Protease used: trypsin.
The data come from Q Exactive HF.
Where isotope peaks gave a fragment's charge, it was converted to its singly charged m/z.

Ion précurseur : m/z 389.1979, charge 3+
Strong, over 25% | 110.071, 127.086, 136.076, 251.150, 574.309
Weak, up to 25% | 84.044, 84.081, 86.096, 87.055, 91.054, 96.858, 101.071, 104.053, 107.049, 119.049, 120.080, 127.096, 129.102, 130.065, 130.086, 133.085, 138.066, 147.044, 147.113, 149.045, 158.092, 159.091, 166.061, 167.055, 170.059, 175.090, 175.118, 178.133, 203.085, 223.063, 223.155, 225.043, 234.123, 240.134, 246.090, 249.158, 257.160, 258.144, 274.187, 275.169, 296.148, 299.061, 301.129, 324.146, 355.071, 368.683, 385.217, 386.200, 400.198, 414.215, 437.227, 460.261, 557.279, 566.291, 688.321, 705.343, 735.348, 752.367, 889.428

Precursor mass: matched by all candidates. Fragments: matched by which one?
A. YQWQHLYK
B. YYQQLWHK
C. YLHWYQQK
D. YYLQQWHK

Candidate C. Matched fragment ions of the b and y series: 1 for A, 1 for B, 6 for C and 1 for D.

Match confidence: almost certain, 99%
Marked peaks: {"imm Q-NH3": 84.044, "imm K-NH3": 84.081, "imm L/I": 86.096, "imm Q": 101.071, "imm H": 110.071, "y1-H2O": 129.102, "y1-NH3": 130.086, "imm Y": 136.076, "y1": 147.113, "imm W": 159.091, "a2": 249.158, "y2-H2O": 257.160, "y2-NH3": 258.144, "y2": 275.169, "y3-H2O": 385.217, "y3-NH3": 386.200, "b3": 414.215, "LHW internal": 437.227, "y4": 566.291, "y5-NH3": 735.348, "y5": 752.367, "y6": 889.428}